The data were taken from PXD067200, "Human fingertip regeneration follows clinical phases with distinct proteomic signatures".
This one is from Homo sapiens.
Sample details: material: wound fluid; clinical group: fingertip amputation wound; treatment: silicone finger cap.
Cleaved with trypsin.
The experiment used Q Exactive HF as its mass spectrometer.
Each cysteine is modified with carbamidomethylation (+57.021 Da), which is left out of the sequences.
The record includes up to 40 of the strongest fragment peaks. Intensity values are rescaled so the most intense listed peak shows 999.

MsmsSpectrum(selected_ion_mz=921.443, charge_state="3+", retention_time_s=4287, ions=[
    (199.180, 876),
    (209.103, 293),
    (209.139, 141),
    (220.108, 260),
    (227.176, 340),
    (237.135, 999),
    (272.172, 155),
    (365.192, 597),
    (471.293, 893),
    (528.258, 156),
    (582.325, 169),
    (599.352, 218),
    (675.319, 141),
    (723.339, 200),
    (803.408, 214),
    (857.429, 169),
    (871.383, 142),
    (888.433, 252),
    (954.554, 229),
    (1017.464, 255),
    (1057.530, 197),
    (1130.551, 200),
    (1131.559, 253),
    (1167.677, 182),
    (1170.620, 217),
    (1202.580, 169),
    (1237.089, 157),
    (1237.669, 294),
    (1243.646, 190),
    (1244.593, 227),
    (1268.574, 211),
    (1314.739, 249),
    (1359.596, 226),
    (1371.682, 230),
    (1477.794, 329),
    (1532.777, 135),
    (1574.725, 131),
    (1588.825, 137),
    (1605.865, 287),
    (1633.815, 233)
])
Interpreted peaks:
y(2) 272.172
y(6) 723.339
y(8) 1017.464
y(9) 1130.551
y(10) 1244.593
y(11) 1359.596
y(13) 1574.725
y(22)^2 1268.574
b(2) 227.176
b(22)-H2O^2 1237.089
a(2) 199.180
y(9) 13C 1131.559
Sequence: IICDNTGITTVSKN(deam)NIFM(ox)SNSYPR (0.75); alternatively IICDNTGITTVSKNN(deam)IFM(ox)SNSYPR (0.15)
The fragments leave the site open.
Taxon: Homo sapiens
Precursor neutral mass: 2761.307 Da